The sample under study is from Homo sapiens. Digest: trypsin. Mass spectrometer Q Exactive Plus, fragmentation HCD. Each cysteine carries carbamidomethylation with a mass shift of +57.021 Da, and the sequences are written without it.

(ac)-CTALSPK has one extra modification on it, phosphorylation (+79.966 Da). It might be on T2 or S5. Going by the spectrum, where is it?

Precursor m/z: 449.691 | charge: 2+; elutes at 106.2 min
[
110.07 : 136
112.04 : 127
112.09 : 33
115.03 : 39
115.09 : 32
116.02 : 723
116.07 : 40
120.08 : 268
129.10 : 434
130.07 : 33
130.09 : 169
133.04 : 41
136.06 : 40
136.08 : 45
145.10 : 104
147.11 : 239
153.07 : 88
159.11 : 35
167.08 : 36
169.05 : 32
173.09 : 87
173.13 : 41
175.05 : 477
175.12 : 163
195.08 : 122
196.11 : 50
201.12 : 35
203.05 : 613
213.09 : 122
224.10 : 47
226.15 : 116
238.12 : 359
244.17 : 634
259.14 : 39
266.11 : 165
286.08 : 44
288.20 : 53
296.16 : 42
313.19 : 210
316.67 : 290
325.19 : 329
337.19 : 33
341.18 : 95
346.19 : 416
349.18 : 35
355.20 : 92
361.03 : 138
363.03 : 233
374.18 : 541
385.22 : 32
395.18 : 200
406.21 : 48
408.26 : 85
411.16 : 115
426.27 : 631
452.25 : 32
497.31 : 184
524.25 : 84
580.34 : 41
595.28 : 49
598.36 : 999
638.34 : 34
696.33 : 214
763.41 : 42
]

The residue carrying it is S5: (ac)-CTALS(ph)PK. Checked against y3 at 411.16, y4 at 524.25 and y5 at 595.28: S5 fits, no fit for T2.

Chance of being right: 0.99
Marked peaks:
598.36	y6-98
244.17	y2
426.27	y4-98
203.05	b1
175.05	a1
129.10	y1-18
147.11	y1
696.33	y6
313.19	y3-98
497.31	y5-98
130.09	y1-17
226.15	y2-18
411.16	y3
145.10	int. TA-28
173.09	int. TA
524.25	y4
595.28	y5
286.08	b2-18
133.04	imm(C(cam))